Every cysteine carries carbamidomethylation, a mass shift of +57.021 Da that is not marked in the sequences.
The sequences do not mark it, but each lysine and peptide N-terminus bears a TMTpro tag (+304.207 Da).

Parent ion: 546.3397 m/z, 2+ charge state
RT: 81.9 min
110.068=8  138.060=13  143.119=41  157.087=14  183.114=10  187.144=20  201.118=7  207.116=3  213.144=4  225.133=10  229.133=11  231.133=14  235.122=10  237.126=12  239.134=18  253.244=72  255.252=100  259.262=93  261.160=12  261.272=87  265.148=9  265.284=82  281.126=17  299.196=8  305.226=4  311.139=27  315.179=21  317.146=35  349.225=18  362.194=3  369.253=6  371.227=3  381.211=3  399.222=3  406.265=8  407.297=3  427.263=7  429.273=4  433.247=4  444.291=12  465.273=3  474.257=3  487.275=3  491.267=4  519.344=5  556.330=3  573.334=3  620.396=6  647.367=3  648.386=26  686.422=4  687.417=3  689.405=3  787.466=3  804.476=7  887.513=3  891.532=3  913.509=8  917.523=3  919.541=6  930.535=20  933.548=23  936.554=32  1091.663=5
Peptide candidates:
1) TLEVGIR: 90%
Monoisotopic mass: 1090.6671 Da; Error: -2.1 ppm; Intensity explained: 8%; Cleavages seen: 4 of 6; Order not shown by the fragments: V4-G5, I6-R7
Identified fragments:
  406.265 b1
  427.263 y4-NH3
  444.291 y4
  519.344 b2
  573.334 y5
  620.396 a3
  648.386 b3
  686.422 y6
  804.476 b5

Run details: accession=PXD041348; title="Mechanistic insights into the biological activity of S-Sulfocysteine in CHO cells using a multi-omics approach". This one is from Cricetulus griseus. Digestion: trypsin. Acquired on timsTOF Pro.